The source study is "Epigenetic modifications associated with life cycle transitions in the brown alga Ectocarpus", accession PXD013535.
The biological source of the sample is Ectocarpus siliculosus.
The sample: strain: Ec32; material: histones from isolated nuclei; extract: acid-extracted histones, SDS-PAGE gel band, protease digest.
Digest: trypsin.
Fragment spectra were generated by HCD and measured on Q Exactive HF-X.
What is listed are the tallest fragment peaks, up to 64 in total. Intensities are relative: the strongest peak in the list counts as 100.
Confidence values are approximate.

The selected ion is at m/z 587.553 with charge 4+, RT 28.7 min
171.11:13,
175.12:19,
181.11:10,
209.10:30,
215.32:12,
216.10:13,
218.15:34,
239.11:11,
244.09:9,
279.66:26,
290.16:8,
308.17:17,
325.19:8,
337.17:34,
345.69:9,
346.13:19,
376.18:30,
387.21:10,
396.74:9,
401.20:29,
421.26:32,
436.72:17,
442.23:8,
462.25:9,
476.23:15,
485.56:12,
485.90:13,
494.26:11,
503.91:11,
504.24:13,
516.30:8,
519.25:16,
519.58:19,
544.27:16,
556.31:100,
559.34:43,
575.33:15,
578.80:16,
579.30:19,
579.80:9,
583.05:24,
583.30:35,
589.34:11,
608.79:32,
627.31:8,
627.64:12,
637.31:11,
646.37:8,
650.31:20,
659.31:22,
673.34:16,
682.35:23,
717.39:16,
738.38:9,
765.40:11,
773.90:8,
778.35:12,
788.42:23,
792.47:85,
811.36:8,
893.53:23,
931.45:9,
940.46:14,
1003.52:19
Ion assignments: 218.15 [y2], 792.47 [y7], 396.74 [y7^2], 893.53 [y8], 738.38 [y13^2], 773.90 [y14^2], 209.10 [b2], 308.17 [b3], 421.26 [b4], 279.66 [b5^2], 673.34 [b6], 337.17 [b6^2], 401.20 [b7^2], 436.72 [b8^2], 544.27 [b10^2], 608.79 [b11^2], 659.31 [b12^2], 485.56 [b13^3], 519.25 [b14^3], 940.46 [b17^2], 627.31 [b17^3], 290.16 [b3-H2O], 650.31 [b12-H2O^2], 931.45 [b17-H2O^2], 181.11 [a2], 583.05 [precursor-H2O^4], 583.30 [precursor-NH3^4], 171.11 [internal AV], 216.10 [internal TN], 239.11 [internal TH], 244.09 [internal DQ], 325.19 [internal PLN], 462.25 [internal PLNH], 575.33 [internal PLNHL], 646.37 [internal PLNHLA], 485.90 [b13^3 M+1], 519.58 [b14^3 M+1], 627.64 [b17^3 M+1]
Suggested sequence: HAVLHDQATNETHTPLNHLAK, probability 0.99
Intensity explained: 60%
Bond coverage: 14 of 20
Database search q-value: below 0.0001
Protein match: 2-oxoglutarate dehydrogenase, mitochondrial (OGDC, D7FKZ0)
Protein positions: 641-661
Neutral mass: 2346.183 Da
Residues whose order the peaks leave open: H1-A2, T9-N10, P15-N17, H18-L19, A20-K21